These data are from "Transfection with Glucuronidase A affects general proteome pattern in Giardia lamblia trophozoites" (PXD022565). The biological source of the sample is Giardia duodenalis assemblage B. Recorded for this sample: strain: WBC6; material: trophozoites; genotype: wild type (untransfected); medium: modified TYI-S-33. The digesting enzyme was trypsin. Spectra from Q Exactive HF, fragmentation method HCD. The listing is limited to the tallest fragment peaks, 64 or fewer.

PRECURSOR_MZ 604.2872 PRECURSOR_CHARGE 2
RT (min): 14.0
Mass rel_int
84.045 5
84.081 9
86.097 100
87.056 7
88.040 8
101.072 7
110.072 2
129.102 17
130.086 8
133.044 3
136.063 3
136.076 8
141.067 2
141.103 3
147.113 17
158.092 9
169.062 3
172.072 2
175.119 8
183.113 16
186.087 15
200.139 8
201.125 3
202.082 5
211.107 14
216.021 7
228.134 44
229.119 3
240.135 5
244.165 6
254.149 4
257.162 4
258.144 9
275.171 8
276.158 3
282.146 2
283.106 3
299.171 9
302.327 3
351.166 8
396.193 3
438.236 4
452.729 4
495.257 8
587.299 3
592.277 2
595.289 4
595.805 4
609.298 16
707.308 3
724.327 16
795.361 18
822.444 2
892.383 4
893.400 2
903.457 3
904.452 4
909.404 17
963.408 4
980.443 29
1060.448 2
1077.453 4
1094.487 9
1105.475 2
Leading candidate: INANADNGYQK
ID confidence: 99%
Modified residues: none
Molecular formula: C50H78N16O19
Calculated mass: 1206.5629 Da
Intensity explained: 78%
Backbone bonds with an ion: 10 of 10
Source protein: Uncharacterized protein (QR46_2268, A0A132NUH9)
Protein positions: 27-37
Organism: Giardia duodenalis
Labelled peaks:
- 84.05: immonium Q-NH3
- 84.08: immonium K-NH3
- 86.10: immonium L/I
- 87.06: immonium N
- 88.04: immonium D
- 101.07: immonium Q
- 129.10: y1-H2O
- 130.09: y1-NH3
- 136.08: immonium Y
- 147.11: y1
- 158.09: int NA-CO
- 172.07: int NG
- 186.09: int NA
- 200.14: a2
- 211.11: b2-NH3
- 228.13: b2
- 257.16: y2-H2O
- 258.14: y2-NH3
- 275.17: y2
- 282.15: b3-NH3
- 299.17: b3
- 438.24: y3
- 495.26: y4
- 592.28: y5-NH3
- 595.29: prec-H2O^2
- 609.30: y5
- 724.33: y6
- 795.36: y7
- 892.38: y8-NH3
- 909.40: y8
- 963.41: y9-NH3
- 980.44: y9
- 1077.45: y10-NH3
- 1094.49: y10